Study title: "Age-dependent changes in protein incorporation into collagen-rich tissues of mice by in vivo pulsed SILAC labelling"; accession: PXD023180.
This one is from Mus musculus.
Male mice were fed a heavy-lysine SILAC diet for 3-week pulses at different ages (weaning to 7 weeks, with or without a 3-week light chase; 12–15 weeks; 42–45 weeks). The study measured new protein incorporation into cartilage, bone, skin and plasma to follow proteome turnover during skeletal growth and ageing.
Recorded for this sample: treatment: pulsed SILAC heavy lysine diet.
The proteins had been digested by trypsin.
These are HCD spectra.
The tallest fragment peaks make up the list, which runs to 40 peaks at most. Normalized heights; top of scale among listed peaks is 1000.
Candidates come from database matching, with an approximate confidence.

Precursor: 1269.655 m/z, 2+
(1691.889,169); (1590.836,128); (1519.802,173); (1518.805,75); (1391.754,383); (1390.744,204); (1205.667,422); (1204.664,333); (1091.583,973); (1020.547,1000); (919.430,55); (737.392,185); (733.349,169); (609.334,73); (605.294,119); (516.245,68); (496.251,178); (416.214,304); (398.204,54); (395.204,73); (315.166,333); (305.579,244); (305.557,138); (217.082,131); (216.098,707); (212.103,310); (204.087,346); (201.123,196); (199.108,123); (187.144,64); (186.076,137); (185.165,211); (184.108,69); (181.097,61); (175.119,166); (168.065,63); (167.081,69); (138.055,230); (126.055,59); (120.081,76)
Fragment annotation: 175.12 [y1], 395.20 [y3], 496.25 [y4], 609.33 [y5], 737.39 [y6], 1020.55 [y9], 1091.58 [y10], 1204.66 [y11], 1390.74 [y12], 216.10 [b2], 315.17 [b3], 416.21 [b4], 398.20 [b4-H2O], 181.10 [int TP-H2O], 199.11 [int TP], 201.12 [int VT], 605.29 [int PTSFTA], 120.08 [immonium F], 1205.67 [y11 M+1]
Assignment: SQVTPTSFTAQWIAPSVQLTGYR (confidence 99%)
Modified residues: none
Share of listed intensity explained: 63%
Cleavages seen: 12 of 22
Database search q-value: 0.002
Measured neutral mass: 2537.295 Da